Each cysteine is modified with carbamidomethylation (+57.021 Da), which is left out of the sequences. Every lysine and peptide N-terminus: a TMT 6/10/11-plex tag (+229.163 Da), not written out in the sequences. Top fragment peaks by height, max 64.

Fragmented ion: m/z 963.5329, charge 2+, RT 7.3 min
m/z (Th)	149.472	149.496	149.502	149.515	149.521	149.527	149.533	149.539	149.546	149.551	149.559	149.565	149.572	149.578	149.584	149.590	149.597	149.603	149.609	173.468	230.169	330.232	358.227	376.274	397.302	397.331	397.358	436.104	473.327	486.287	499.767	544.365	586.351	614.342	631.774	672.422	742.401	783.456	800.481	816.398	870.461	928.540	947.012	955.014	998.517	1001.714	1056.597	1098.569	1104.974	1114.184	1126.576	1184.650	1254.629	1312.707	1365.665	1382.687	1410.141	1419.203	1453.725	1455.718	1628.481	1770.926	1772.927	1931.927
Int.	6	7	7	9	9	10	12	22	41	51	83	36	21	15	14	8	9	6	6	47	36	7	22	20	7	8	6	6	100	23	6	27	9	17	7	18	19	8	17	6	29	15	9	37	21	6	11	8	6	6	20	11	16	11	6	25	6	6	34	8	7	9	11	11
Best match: QQQQQQQQQAPK 99%
Mods: only the fixed ones | Elemental formula: C75[13C]8H138N24[15N]2O26 | Calculated monoisotopic mass: 1925.0485 Da | Explained intensity: 50% | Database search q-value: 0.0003
Matched peaks: 230.169 is whole tag, 330.232 is a1, 358.227 is b1, 376.274 is y1, 473.327 is y2, 486.287 is b2, 544.365 is y3, 586.351 is a3, 614.342 is b3, 672.422 is y4, 742.401 is b4, 783.456 is y5-NH3, 800.481 is y5, 870.461 is b5, 928.540 is y6, 955.014 is precursor-NH3++, 998.517 is b6, 1056.597 is y7, 1126.576 is b7, 1184.650 is y8, 1254.629 is b8, 1312.707 is y9, 1365.665 is b9-NH3, 1382.687 is b9, 1453.725 is b10

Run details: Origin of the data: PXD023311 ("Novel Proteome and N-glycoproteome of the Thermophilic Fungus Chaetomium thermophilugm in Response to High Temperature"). This sample is of Thermochaetoides thermophila origin. Sample conditions: strain: CGMCC 3.17990; material: mycelium; medium: CCM medium; time: 3 days growth; temperature: 30, 50 and 55 °C mixed in one TMT set; fraction: 1. Proteolysis was carried out with trypsin. Acquisition: HCD on Q Exactive Plus.